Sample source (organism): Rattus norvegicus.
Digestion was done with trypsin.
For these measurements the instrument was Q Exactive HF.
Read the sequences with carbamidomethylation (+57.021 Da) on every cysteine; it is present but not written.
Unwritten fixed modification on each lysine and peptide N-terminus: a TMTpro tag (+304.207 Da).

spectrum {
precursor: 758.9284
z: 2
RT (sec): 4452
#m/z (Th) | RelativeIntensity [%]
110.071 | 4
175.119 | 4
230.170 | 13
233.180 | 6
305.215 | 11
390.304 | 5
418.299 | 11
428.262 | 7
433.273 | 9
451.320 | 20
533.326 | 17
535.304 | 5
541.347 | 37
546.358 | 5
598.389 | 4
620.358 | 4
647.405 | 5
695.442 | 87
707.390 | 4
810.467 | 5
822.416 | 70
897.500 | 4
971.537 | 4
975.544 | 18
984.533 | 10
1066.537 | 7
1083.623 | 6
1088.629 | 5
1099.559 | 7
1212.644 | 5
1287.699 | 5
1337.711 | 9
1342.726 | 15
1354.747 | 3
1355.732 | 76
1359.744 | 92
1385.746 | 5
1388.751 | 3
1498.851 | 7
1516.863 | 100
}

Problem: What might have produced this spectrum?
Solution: LDSSDPFK [99%]

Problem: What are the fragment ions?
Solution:
mz,ion
305.215,cleaved tag
390.304,a1
418.299,b1
451.320,y1
533.326,b2
598.389,y2
620.358,b3
695.442,y3
707.390,b4
810.467,y4
822.416,b5
897.500,y5
984.533,y6
1066.537,b7
1099.559,y7

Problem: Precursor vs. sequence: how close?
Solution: With a calculated m/z of 758.9288, the error comes to -0.5 ppm.

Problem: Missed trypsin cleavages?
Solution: It has none.